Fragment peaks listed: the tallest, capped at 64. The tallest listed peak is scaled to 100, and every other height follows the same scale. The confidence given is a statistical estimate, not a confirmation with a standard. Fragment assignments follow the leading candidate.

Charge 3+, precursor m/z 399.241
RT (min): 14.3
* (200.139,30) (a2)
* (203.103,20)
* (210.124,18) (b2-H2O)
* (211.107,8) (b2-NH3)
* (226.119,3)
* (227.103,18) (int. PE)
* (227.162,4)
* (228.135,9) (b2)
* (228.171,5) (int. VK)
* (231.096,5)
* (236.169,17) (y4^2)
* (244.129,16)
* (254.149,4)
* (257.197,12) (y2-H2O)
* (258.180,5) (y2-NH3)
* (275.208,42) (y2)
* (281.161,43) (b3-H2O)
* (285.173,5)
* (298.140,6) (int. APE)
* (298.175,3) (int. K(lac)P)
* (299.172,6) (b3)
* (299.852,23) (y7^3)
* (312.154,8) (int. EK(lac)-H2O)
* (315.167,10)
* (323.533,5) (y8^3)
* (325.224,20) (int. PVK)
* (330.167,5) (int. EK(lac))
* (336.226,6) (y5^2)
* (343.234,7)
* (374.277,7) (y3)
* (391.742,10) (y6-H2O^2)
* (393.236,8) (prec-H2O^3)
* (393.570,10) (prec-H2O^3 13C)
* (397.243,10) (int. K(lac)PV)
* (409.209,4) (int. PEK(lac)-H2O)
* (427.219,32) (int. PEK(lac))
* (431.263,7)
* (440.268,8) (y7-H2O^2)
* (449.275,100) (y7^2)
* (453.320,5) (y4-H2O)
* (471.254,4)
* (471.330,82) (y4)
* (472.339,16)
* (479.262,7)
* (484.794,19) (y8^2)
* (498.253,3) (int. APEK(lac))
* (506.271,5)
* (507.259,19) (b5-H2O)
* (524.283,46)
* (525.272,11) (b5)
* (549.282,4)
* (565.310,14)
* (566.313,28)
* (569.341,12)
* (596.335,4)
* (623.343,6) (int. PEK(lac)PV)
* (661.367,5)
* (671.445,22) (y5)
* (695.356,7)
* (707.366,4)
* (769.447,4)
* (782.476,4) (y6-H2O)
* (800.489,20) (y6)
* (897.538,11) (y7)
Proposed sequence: QVAPEK(lac)PVKK
Certainty: 75%
Runners-up: something else (confidence 25%)

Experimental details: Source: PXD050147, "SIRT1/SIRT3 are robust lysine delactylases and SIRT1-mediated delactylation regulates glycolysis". Sampled organism(s): Homo sapiens. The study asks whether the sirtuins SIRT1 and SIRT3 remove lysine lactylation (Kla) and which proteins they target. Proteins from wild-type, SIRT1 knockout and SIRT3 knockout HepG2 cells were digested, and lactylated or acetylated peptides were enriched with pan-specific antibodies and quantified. The sample: strain: HepG2; material: cells; health: hepatoblastoma; genotype: SIRT1 knockout; extract: lysine lactylation peptide enrichment (pan anti-Kla). The sample was digested using trypsin. The instrument in this experiment was Q Exactive HF; ions were fragmented by HCD.